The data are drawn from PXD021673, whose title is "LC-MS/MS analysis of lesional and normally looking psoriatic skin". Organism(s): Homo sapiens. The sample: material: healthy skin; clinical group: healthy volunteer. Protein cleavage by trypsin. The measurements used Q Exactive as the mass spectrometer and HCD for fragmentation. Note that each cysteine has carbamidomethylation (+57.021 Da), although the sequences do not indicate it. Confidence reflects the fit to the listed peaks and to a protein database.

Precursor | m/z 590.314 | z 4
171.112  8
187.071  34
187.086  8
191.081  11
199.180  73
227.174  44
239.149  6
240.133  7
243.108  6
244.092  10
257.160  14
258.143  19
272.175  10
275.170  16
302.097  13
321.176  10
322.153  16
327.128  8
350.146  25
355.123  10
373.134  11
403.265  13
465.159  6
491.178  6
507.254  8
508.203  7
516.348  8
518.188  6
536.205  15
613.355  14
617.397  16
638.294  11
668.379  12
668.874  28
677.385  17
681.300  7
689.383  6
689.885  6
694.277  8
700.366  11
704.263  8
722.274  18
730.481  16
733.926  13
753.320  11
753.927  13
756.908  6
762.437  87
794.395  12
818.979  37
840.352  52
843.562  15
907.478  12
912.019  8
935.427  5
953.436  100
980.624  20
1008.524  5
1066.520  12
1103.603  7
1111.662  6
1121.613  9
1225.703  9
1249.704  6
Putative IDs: {"ADGEYWLGLQNMHLLTLKQK": "confident, 99%"}
Modifications: none; Theoretical neutral mass: 2357.2202 Da; Cleavages seen: 17 of 19; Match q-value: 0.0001; Protein: Microfibril-associated glycoprotein 4 (MFAP4, P55083); Taxon: Homo sapiens; Order taken from the database: A1-D2, Q19-K20
Ion assignments:
int(LG) 171.11
b2 187.07
int(LL-CO) 199.18
int(LL) 227.17
int(QN) 243.11
b3 244.09
y2-H2O 257.16
y2-NH3 258.14
y2 275.17
int(DGE) 302.10
int(YW-CO) 322.15
int(YW) 350.15
b4-H2O 355.12
b4 373.13
y3 403.27
int(DGEY) 465.16
y4 516.35
b5-H2O 518.19
y10 2+ 613.36
y5 617.40
y11-H2O 2+ 668.38
y11-NH3 2+ 668.87
y11 2+ 677.39
a6 694.28
b6-H2O 704.26
b6 722.27
y6 730.48
y12 2+ 733.93
y13-NH3 2+ 753.93
y13 2+ 762.44
y14 2+ 818.98
y7 843.56
y15 2+ 912.02
y8 980.62
y9 1111.66
y10 1225.70